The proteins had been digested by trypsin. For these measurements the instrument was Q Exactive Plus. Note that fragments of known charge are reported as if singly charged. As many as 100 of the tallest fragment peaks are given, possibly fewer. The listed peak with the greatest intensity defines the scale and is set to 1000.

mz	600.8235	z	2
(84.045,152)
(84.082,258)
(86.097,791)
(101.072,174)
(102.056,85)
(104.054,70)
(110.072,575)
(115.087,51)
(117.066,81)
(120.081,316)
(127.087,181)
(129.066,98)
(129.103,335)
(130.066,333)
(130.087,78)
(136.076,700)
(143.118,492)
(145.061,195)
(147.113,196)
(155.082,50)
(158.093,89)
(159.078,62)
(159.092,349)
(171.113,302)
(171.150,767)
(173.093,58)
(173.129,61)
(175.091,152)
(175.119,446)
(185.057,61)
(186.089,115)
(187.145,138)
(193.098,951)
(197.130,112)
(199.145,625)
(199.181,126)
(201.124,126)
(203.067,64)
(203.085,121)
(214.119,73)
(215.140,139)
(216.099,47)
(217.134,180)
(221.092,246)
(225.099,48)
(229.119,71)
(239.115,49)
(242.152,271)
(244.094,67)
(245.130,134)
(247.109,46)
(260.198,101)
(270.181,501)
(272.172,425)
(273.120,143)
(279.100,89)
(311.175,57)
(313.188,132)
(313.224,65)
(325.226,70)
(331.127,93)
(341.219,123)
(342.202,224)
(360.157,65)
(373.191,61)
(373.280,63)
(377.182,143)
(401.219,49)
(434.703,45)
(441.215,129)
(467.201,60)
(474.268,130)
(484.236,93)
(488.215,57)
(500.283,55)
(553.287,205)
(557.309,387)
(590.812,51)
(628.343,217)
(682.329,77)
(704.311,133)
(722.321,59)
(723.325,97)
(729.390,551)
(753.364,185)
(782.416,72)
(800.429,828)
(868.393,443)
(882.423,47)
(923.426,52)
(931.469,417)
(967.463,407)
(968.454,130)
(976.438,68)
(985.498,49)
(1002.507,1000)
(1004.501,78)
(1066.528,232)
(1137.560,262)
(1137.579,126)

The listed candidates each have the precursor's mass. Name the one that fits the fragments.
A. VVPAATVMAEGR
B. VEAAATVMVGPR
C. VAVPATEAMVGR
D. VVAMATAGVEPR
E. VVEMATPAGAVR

Choice D (VVAMATAGVEPR). Count the b and y ions that match: 3 for A, 3 for B, 4 for C, 12 for D and 3 for E.

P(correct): 0.99
What each peak is:
84.05,imm E-H2O
102.06,imm E
104.05,imm M
158.09,y1-NH3
171.15,a2
175.12,y1
199.15,b2
270.18,b3
272.17,y2
373.19,internal-VAMA
401.22,b4
500.28,y4
557.31,y5
628.34,y6
729.39,y7
800.43,b9
931.47,y9
1002.51,y10